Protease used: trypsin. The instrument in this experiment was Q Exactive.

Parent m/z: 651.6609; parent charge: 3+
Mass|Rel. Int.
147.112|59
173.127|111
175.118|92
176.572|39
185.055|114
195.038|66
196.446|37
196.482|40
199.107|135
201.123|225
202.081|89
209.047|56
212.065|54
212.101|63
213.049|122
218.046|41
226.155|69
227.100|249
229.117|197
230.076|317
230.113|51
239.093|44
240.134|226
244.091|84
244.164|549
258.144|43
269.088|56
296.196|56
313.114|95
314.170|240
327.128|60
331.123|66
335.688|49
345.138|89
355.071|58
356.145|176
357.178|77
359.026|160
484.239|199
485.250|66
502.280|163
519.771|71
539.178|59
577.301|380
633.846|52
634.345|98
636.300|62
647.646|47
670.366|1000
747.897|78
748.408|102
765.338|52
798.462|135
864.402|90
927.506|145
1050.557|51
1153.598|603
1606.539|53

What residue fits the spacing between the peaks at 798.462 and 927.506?
The difference is 129.044, which corresponds to glutamate (E), residue mass 129.043.

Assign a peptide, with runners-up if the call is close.
  DNTQDLLPEEKPAPVMR, very high, 99%

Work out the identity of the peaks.
175.118 → y1
199.107 → internal PE-CO
201.123 → internal DL-CO
202.081 → a2
212.065 → b2-H2O
212.101 → internal TQ-H2O
213.049 → b2-NH3
226.155 → internal KP
227.100 → internal PE
229.117 → internal DL
230.076 → b2
230.113 → internal TQ
240.134 → internal EK-H2O
244.091 → internal QD
258.144 → internal EK
313.114 → b3-H2O
327.128 → internal TQD-H2O
331.123 → b3
335.688 → y6++
345.138 → internal TQD
356.145 → internal PEE
357.178 → internal QDL
484.239 → internal PEEK
485.250 → y4-NH3
502.280 → y4
519.771 → y9-H2O++
577.301 → y10++
633.846 → y11++
670.366 → y6
747.897 → y13++
798.462 → y7
927.506 → y8
1153.598 → y10

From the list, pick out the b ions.
b2 and b3.

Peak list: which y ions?
y1, y4, y6, y7, y8, y10, y11 and y13.

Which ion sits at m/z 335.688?
The identity of the m/z 335.688 peak is y6++: the last 6 residues (PAPVMR), charge 2+.

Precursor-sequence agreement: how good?
The expected m/z is 651.6631, making the error -3.3 ppm.